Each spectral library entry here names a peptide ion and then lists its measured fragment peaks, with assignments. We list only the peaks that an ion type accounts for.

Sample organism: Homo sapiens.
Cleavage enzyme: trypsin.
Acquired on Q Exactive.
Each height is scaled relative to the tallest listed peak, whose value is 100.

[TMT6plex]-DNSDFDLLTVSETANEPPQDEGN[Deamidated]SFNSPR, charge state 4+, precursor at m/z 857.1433
120.081/23 = Imm-F
173.128/8 = internal TV-CO
175.119/12 = y1
186.086/4 = internal AN
195.113/5 = internal PP
201.123/8 = internal TV
217.081/7 = internal SE
226.118/11 = internal PQ
227.066/4 = internal DE-H2O
229.118/7 = internal DL
230.169/7 = whole tag
245.076/12 = internal DE
255.145/13 = y2-NH3
263.102/6 = internal DF
272.171/12 = y2
300.118/7 = internal SET-H2O
318.129/5 = internal SET
323.171/7 = internal PPQ
341.145/8 = internal NEP
342.177/4 = y3-NH3
345.198/7 = b1
359.204/15 = y3
438.198/12 = internal NEPP
459.239/4 = b2
546.274/7 = b3
567.242/4 = internal PPQDE
620.314/5 = y5
661.298/41 = b4
707.345/40 = y6
723.318/5 = y13++
723.814/6 = y13++ iso1
808.369/5 = b5
822.375/6 = y7
879.390/15 = y8
923.392/100 = b6
1008.438/8 = y9
1036.474/35 = b7
1123.465/7 = y10
1149.563/4 = b8
1232.596/8 = b9-H2O
1348.577/5 = y12
Estimated probability: 99%

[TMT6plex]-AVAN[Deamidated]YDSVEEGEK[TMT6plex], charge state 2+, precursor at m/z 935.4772
136.075/6 = Imm-Y
230.170/100 = whole tag
241.082/7 = internal EE-H2O
259.092/4 = internal EE
273.212/19 = a1
301.206/54 = b1
372.280/19 = a2
376.274/35 = y1
400.275/35 = b2
471.311/18 = b3
487.309/4 = y2-H2O
505.315/7 = y2
562.337/20 = y3
586.338/53 = b4
673.370/4 = y4-H2O
691.382/10 = y4
749.406/6 = b5
820.429/7 = y5
864.431/12 = b6
1006.523/10 = y7
1284.612/13 = y9
1399.641/5 = y10
Estimated probability: 99%

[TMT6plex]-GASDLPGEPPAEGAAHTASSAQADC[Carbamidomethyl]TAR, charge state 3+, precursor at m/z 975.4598
110.071/45 = Imm-H
155.081/8 = internal PG
169.097/8 = internal PA
175.118/19 = y1
209.103/6 = internal AH
230.170/43 = whole tag
239.113/10 = internal HT
266.150/13 = internal PPA
284.123/14 = internal PGE
287.191/6 = b1
298.139/8 = internal PAE
395.193/15 = internal EPPA
426.198/5 = internal PAEGA
445.263/6 = b3
507.235/28 = y4
523.248/5 = internal PPAEGA
560.287/100 = b4
673.371/60 = b5
827.442/9 = b7
928.492/18 = a8
956.486/55 = b8
984.952/8 = y20++
1053.551/6 = b9
1066.455/21 = y10
1137.489/16 = y11
1220.530/6 = y12-H2O
1238.545/22 = y12
1375.596/9 = y13
1446.634/7 = y14
1574.685/7 = y16
Estimated probability: 99%

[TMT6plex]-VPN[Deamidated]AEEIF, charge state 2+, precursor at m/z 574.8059
120.081/71 = Imm-F
159.076/6 = internal N[Deamidated]A-CO
166.086/18 = y1
187.071/5 = internal N[Deamidated]A
213.087/10 = internal PN[Deamidated]
230.170/78 = whole tag
241.082/9 = internal EE-H2O
259.092/5 = internal EE
279.170/4 = y2
284.124/7 = internal PN[Deamidated]A
301.243/48 = a1
329.238/100 = b1
413.167/16 = internal PN[Deamidated]AE
541.317/76 = b3
542.210/8 = internal PN[Deamidated]AEE
612.354/44 = b4
713.402/13 = a5
741.396/35 = b5
842.443/18 = a6
870.437/20 = b6
Estimated probability: 98%

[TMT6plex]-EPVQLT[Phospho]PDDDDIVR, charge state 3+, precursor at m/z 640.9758
158.092/10 = y1-NH3
169.133/14 = internal PV-CO
175.118/40 = y1
197.128/13 = internal PV
230.170/51 = whole tag
257.160/13 = y2-NH3
274.187/11 = y2
325.186/8 = internal PVQ
331.217/24 = a1
346.088/7 = internal DDD
359.212/100 = b1
387.271/51 = y3
443.141/6 = internal PDDD
456.264/68 = b2
472.721/5 = y8++
502.297/27 = y4
527.338/36 = a3
555.333/75 = b3
558.169/10 = internal PDDDD
617.323/25 = y5
655.397/17 = a4
683.392/41 = b4
732.353/19 = y6
847.378/40 = y7
944.428/26 = y8
1027.466/10 = y9-H3PO4
1140.550/7 = y10-H3PO4
Estimated probability: 99%